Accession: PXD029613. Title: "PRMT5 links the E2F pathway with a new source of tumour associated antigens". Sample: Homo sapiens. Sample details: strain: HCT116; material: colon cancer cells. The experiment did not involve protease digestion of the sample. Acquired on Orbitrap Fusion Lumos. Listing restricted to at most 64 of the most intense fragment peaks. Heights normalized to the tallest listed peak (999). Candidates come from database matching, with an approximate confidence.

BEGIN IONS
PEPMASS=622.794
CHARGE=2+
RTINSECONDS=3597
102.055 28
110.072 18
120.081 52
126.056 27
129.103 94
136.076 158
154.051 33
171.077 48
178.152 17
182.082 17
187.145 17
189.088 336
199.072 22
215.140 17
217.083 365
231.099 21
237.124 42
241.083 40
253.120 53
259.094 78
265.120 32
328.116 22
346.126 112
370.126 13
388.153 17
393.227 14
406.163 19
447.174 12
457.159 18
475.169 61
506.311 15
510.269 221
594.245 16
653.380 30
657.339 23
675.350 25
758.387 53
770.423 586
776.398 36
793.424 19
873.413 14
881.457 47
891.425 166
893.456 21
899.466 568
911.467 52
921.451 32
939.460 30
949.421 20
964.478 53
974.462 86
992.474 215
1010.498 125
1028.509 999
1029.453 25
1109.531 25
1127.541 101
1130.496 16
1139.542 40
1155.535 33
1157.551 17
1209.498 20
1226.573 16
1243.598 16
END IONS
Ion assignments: {"253.120": "y2", "510.269": "y4", "770.423": "y6", "899.466": "y7", "1028.509": "y8", "1157.551": "y9", "217.083": "b2", "346.126": "b3", "475.169": "b4", "891.425": "b7", "992.474": "b8", "1155.535": "b9", "881.457": "y7-H2O", "1010.498": "y8-H2O", "1139.542": "y9-H2O", "199.072": "b2-H2O", "328.116": "b3-H2O", "457.159": "b4-H2O", "873.413": "b7-H2O", "974.462": "b8-H2O", "189.088": "a2", "447.174": "a4", "964.478": "a8", "1127.541": "a9", "231.099": "int(EE-CO)", "237.124": "int(TY-CO)", "241.083": "int(EE-H2O)", "259.094": "int(EE)", "265.120": "int(TY)", "388.153": "int(EEF-H2O)", "406.163": "int(EEF)", "102.055": "imm(E)", "120.081": "imm(F)", "136.076": "imm(Y)"}
Candidates:
* SEEEFLRTYA	99%
Modified residues: none
Chemical formula: C55H81N13O20
Calculated monoisotopic mass: 1243.5721 Da
Explained intensity: 86%
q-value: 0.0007
Organism: Homo sapiens
Measured neutral mass: 1243.573 Da
Order not shown by the fragments: F5-L6